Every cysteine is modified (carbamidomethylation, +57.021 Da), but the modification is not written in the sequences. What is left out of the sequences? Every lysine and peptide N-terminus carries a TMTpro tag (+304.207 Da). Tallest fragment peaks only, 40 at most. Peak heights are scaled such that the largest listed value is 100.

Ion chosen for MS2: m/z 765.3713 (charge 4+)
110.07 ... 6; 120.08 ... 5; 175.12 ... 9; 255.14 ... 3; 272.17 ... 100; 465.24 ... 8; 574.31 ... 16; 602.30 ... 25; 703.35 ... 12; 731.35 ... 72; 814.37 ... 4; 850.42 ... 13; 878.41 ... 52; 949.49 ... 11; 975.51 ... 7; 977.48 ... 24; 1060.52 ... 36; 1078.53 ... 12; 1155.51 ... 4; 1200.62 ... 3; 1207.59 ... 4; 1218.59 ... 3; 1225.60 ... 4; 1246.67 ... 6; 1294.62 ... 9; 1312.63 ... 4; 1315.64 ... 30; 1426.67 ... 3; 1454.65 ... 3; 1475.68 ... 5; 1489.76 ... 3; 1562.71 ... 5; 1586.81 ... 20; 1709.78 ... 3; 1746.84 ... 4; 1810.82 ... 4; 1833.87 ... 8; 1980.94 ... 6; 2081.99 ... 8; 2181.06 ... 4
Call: CHEFVTFSCPGADKGPASDDPR 99%
Modifications: only the fixed ones | Chemical formula: C119[13C]14H202N32[15N]4O42S2 | Theoretical neutral mass: 3057.4570 Da | Precursor mass error: -0.3 ppm | Matched intensity: 88% | Bond coverage: 14 of 21 | Protein: Protein kinase C beta type (Prkcb, P68403) | Position in protein: 78-99 | Precursor neutral mass: 3057.456 Da | Order not fixed by the main ion series: G11-D13, G15-D20
Fragment ions: y2 = 272.17, b3 = 731.35, b4 = 878.41, b6-H2O = 1060.52, b2 = 602.30, b5 = 977.48, y13 = 1586.81, a2 = 574.31, a4 = 850.42, b6 = 1078.53, a3 = 703.35, a5 = 949.49, b8-H2O = 1294.62, y1 = 175.12, b1 = 465.24, y17 = 2081.99, y15 = 1833.87, imm(H) = 110.07, y9 = 1246.67, y16 = 1980.94, imm(F) = 120.08, b7 = 1225.60, b7-H2O = 1207.59, b8 = 1312.63, y18 = 2181.06, y14 = 1746.84, y8 = 814.37, b9-H2O = 1454.65, y12 = 1489.76, y2-NH3 = 255.14

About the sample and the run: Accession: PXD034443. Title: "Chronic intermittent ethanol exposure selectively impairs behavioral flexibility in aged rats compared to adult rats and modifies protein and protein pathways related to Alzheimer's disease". The sample was prepared from Rattus norvegicus. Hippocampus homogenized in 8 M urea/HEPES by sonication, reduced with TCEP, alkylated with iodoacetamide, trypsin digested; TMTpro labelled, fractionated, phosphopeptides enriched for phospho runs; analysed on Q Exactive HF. Sample details: material: hippocampus; time: young adult (8 weeks old at start); tmt mix: ethanol gavage and water gavage rats; fraction: 24. Enzyme used for proteolysis: trypsin. The measurements were made on Q Exactive HF.